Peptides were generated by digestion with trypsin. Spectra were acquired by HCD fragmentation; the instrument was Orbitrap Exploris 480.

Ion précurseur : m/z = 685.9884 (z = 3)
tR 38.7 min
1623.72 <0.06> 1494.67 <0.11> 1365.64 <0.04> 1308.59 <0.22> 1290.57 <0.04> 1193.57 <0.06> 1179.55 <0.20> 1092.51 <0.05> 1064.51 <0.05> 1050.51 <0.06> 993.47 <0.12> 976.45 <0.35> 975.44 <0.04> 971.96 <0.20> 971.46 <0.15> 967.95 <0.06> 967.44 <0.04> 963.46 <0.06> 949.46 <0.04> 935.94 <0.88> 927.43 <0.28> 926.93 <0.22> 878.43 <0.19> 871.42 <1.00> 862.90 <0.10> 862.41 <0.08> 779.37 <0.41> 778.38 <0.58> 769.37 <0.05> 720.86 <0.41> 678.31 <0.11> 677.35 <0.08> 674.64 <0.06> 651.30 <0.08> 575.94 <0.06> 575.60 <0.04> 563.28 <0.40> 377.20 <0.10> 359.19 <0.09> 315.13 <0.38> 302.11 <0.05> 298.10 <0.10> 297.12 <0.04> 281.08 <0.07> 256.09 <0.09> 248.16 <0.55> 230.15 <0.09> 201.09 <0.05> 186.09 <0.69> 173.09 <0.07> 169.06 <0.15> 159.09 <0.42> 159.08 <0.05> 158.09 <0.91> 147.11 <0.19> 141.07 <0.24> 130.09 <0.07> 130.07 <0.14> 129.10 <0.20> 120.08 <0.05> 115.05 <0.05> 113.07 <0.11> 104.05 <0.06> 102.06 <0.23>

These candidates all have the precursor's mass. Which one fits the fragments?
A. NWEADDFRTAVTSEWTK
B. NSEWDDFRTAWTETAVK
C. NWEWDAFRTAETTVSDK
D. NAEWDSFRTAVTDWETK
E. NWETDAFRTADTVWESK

D (NAEWDSFRTAVTDWETK).

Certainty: very high
Explained peaks:
102.06: immonium E
120.08: immonium F
129.10: y1-H2O+
130.09: y1-NH3+
147.11: y1+
158.09: a2+
159.09: immonium W
169.06: b2-NH3+
173.09: int. TA
186.09: b2+
201.09: int. AE
230.15: y2-H2O+
248.16: y2+
297.12: b3-H2O+
298.10: b3-NH3+
302.11: int. WD
315.13: b3+
359.19: y3-H2O+
377.20: y3+
563.28: y4+
677.35: y11++
678.31: y5+
720.86: y12++
769.37: y13-H2O++
778.38: y13++
779.37: y6+
862.41: y14-H2O++
862.90: y14-NH3++
871.42: y14++
878.43: y7+
926.93: y15-H2O++
927.43: y15-NH3++
935.94: y15++
949.46: y8+
971.46: y16++
971.96: y16++ isotope
1050.51: y9+